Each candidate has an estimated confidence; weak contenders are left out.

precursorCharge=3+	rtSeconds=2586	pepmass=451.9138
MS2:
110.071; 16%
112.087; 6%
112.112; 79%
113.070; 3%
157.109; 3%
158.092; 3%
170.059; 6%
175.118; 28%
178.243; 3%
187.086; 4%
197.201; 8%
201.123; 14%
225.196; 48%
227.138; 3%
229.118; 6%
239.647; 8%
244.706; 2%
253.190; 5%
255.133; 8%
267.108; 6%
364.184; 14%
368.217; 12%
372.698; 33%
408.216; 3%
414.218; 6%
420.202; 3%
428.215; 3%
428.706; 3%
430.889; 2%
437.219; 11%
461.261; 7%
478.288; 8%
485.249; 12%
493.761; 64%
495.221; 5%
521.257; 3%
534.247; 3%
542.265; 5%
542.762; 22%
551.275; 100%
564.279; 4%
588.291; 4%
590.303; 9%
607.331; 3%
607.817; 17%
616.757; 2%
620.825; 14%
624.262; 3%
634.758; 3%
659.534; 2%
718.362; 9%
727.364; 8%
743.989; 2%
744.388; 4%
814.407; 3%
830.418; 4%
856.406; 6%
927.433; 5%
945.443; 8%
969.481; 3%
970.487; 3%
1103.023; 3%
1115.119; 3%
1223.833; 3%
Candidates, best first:
1. [Delta:H(2)C(2)]-ILDLEHEFRR (confidence 85%)
Error: -0.4 ppm; Intensity explained: 80%; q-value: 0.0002; Measured neutral mass: 1352.720 Da
Peak assignments: 551.28 -> y8++, 112.11 -> a1+, 493.76 -> y7++, 225.20 -> a2+, 372.70 -> y5++, 175.12 -> y1+, 542.76 -> y8-NH3++, 607.82 -> y9++, 110.07 -> Imm-H, 201.12 -> internal-LD-CO, 364.18 -> y5-NH3++, 485.25 -> y7-NH3++, 368.22 -> b3+, 437.22 -> y6++, 239.65 -> y3++, 478.29 -> y3+, 727.36 -> y5-NH3+, 461.26 -> y3-NH3+, 112.09 -> Imm-R-NH3, 267.11 -> internal-EH, 229.12 -> internal-LD, 856.41 -> y6-NH3+, 495.22 -> internal-DLEH, 253.19 -> b2+, 542.27 -> y8-H2O++, 744.39 -> y5+, 607.33 -> y4+, 428.71 -> y6-NH3++, 428.22 -> y6-H2O++, 158.09 -> y1-NH3+, 970.49 -> y7-NH3+ isotope, 157.11 -> y1-H2O+, 969.48 -> y7-NH3+

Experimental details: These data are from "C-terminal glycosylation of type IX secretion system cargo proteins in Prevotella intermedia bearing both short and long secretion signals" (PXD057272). The material is from Prevotella intermedia ATCC 25611 = DSM 20706. The sample: strain: ATCC 25611; medium: brain-heart infusion and tryptic soy broth with hemin, vitamin K and cysteine; time: 24 h growth. Digestion of the proteins employed trypsin. Source instrument: Orbitrap Fusion Lumos.